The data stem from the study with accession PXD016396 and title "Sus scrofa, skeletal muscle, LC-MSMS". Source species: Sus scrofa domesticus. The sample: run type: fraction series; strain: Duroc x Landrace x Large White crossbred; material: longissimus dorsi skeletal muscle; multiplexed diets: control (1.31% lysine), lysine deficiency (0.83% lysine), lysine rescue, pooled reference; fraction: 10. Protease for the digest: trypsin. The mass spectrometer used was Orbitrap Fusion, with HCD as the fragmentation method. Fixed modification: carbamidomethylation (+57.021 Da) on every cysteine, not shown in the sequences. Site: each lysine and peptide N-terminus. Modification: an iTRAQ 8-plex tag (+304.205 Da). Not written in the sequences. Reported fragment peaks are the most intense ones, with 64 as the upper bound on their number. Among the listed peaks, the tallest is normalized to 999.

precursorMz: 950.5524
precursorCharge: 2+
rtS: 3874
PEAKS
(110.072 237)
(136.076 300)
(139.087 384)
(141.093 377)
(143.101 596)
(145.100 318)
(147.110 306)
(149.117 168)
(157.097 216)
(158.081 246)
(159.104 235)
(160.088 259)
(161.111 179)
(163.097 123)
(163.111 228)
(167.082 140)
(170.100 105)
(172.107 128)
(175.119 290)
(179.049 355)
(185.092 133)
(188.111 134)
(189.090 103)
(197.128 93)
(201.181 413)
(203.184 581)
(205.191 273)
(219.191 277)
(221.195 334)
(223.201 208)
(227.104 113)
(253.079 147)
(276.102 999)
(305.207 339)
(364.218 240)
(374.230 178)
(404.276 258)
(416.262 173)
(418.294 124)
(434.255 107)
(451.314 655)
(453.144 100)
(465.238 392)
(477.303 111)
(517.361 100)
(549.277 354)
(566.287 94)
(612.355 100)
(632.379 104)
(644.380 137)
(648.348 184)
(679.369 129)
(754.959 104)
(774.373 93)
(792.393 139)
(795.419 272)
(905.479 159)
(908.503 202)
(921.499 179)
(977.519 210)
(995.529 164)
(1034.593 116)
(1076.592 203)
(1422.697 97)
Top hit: TCILEILNSTK
Probability: 0.90
Modifications: only the fixed ones
Formula: C69[13C]14H146N20[15N]2O25S
Intensity explained: 7%
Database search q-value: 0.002
Precursor neutral mass: 1899.090 Da
Labelled peaks: 451.31 = y1, 566.29 = b2, 679.37 = b3, 921.50 = b5